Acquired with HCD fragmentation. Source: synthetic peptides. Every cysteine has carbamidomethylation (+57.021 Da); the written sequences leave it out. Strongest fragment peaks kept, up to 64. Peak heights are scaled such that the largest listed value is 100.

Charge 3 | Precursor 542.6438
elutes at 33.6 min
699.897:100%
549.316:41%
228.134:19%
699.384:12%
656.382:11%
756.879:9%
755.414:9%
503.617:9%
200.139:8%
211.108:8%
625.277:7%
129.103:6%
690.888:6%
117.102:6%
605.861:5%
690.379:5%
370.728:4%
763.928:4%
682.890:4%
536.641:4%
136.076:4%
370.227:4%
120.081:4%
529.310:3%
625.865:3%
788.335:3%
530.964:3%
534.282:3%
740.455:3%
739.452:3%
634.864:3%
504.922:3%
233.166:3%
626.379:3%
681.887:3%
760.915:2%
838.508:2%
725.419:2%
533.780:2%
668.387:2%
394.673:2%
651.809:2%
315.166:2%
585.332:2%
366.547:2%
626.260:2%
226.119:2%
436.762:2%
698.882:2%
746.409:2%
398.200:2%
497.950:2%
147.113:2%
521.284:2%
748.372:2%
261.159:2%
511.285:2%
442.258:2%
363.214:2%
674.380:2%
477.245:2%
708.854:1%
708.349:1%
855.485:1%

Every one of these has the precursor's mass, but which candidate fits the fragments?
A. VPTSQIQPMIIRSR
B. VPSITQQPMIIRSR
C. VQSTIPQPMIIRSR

(C)
Counting the matched b and y ions gives 3 for A, 3 for B and 9 for C.

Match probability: 0.99
Assigned peaks: a2 = 200.139, b2-NH3 = 211.108, int. PQ = 226.119, b2 = 228.134, b3 = 315.166, b4-H2O = 398.200, y7(2+) = 436.762, b5-H2O = 511.285, precursor-H2O(3+) = 536.641, y9(2+) = 549.316, y10(2+) = 605.861, y11(2+) = 656.382, b12-NH3(2+) = 674.380, b12(2+) = 682.890, y12-H2O(2+) = 690.888, y12(2+) = 699.897, y13-NH3(2+) = 755.414, y13(2+) = 763.928, y7-NH3 = 855.485